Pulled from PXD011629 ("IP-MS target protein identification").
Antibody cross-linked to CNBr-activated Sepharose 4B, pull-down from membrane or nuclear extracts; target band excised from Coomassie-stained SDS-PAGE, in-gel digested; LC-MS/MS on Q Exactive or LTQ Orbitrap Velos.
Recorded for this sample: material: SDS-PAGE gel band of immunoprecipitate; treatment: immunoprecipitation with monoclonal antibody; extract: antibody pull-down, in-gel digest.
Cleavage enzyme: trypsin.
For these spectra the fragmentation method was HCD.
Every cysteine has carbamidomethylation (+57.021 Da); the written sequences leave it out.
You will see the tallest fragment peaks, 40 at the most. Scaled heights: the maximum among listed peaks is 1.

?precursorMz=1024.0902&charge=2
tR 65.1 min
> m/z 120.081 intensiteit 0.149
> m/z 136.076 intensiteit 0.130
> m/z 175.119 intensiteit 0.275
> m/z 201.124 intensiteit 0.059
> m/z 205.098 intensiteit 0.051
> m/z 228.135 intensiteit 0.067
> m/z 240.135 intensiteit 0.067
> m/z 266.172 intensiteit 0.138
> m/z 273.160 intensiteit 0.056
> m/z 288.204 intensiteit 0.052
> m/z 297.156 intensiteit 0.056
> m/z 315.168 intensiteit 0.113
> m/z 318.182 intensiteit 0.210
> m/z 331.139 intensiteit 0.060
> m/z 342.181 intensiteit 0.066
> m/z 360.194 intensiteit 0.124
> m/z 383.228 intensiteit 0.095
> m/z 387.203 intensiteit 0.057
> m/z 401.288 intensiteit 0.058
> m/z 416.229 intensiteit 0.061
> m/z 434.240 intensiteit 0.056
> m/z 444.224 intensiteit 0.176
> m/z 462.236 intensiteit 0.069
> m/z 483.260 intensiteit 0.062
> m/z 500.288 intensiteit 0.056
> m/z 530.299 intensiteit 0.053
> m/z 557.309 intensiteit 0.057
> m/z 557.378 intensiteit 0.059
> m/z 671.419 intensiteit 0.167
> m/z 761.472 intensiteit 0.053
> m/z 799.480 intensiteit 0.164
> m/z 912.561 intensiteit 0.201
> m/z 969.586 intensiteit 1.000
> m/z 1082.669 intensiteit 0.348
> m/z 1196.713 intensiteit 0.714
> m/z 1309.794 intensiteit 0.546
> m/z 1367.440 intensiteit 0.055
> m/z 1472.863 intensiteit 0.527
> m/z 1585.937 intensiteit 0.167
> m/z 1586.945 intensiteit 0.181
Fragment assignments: 175.12 (y1 +R) | 288.20 (y2 +L) | 401.29 (y3 +L) | 557.38 (y5 +GV) | 671.42 (y6 +N) | 799.48 (y7 +Q) | 912.56 (y8 +L) | 969.59 (y9 +G) | 1082.67 (y10 +I) | 1196.71 (y11 +N) | 1309.79 (y12 +L) | 1472.86 (y13 +Y) | 1585.94 (y14 +L) | 315.17 (b4) | 462.24 (b5 +F) | 240.14 (b3-H2O) | 297.16 (b4-H2O) | 444.22 (b5-H2O) | 557.31 (b6-H2O) | 434.24 (a5) | 201.12 (int SI) | 205.10 (int GF) | 228.14 (int LN) | 318.18 (int IGF) | 120.08 (immonium F) | 136.08 (immonium Y) | 1586.95 (y14 isotope)
Plausible peptides:
1. GSIGFLYLNIGLQNGVLLR 99%
Mods: none
Chemical formula: C95H155N25O25
Theoretical neutral mass: 2046.1626 Da
Mass error: +1.6 ppm
Share of listed intensity explained: 86%
Cleavages seen: 14 of 18
From protein: Splicing factor 3B subunit 3 (SF3B3, Q15393)
Protein positions: 658-676
Order not shown by the fragments: G1-G4, G15-V16